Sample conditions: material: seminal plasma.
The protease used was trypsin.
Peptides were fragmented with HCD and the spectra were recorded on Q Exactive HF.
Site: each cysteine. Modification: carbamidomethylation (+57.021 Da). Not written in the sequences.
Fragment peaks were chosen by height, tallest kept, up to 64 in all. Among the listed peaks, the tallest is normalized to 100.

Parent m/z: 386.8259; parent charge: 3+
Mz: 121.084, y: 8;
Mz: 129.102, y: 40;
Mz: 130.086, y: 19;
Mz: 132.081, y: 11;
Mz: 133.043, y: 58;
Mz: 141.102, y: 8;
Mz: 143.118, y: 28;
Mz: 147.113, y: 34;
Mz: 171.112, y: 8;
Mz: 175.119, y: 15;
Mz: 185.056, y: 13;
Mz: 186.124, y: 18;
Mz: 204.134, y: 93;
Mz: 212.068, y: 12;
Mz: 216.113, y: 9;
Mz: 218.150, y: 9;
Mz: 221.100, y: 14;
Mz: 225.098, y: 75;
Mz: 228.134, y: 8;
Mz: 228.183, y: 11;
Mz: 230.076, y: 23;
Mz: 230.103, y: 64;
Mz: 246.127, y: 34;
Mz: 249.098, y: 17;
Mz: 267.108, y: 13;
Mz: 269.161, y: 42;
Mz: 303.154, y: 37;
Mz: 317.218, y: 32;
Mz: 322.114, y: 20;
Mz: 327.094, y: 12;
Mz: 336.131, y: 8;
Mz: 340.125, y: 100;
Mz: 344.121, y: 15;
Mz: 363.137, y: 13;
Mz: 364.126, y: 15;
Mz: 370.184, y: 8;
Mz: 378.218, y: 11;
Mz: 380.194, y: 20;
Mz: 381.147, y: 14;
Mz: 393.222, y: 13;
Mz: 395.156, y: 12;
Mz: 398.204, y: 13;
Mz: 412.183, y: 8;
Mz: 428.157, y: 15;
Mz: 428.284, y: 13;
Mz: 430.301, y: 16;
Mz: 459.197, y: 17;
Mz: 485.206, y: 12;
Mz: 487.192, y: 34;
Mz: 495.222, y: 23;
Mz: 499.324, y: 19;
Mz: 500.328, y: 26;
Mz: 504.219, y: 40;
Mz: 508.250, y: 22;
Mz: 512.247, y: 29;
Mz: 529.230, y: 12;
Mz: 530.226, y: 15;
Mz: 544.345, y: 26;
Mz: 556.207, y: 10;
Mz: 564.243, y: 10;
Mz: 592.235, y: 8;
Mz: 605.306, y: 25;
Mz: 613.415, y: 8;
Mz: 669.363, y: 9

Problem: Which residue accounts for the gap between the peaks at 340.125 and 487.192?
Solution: With a residue mass of 147.068, phenylalanine (F) matches the gap of 147.067.

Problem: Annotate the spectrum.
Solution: 133.043 is immonium C(cam), 225.098 is b2, 269.161 is y2, 322.114 is b3-H2O, 340.125 is b3, 380.194 is y3-H2O, 381.147 is prec-NH3³⁺, 398.204 is y3, 459.197 is a4, 487.192 is b4, 495.222 is y4-NH3, 512.247 is y4

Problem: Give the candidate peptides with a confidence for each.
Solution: SHDFCNEHL (prob. 99%)
Another precursor seems to contribute: DNNLLGK (2+, m/z 387.21): 147.113 is y1, 204.134 is y2, 230.076 is b2, 317.218 is y3, 344.121 is b3, 430.301 is y4, 544.345 is y5